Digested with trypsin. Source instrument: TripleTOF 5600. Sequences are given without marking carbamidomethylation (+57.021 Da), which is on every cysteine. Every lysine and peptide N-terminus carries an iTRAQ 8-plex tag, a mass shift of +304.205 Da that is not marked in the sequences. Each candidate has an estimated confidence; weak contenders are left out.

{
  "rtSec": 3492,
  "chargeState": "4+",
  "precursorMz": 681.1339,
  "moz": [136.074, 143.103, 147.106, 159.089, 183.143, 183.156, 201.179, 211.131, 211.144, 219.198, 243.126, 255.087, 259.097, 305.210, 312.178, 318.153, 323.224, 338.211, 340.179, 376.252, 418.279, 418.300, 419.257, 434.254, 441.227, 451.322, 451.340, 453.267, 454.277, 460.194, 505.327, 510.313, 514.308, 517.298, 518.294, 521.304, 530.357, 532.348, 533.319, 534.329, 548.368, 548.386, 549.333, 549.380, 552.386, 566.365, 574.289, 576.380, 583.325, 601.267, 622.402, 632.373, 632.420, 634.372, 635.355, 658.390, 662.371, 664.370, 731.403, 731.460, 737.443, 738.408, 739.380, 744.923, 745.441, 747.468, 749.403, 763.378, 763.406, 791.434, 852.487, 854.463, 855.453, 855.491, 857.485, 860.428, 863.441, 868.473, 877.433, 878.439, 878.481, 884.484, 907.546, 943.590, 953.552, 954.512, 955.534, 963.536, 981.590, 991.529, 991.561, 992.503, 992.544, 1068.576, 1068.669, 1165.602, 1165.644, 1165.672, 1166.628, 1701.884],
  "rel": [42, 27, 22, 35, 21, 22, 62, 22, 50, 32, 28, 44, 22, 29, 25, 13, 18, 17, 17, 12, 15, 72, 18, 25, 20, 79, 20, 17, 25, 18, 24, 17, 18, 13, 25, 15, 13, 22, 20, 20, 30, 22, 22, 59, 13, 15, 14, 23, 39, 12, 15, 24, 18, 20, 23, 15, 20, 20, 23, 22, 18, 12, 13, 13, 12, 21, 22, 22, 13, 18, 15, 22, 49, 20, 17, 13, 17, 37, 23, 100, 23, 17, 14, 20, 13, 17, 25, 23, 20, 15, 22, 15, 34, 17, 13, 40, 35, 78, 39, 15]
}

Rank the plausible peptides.
LN[Deamidated]ESEIIEPLIPSILSNLEHR
Estimated probability: 95%

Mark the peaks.
312.178 y(2) | 418.300 b(1) | 441.227 y(3) | 505.327 a(2) | 533.319 b(2) | 583.325 y(10)^2 | 634.372 a(3) | 658.390 y(17)^3 | 662.371 b(3) | 731.403 b(4)-H2O | 744.923 y(13)^2 | 749.403 b(4) | 857.485 y(15)-NH3^2 | 860.428 b(5)-H2O | 868.473 y(7) | 878.439 b(5) | 963.536 y(8)-H2O | 991.529 b(6) | 1068.576 y(9) | 1165.644 y(10)

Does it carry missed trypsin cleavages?
None present.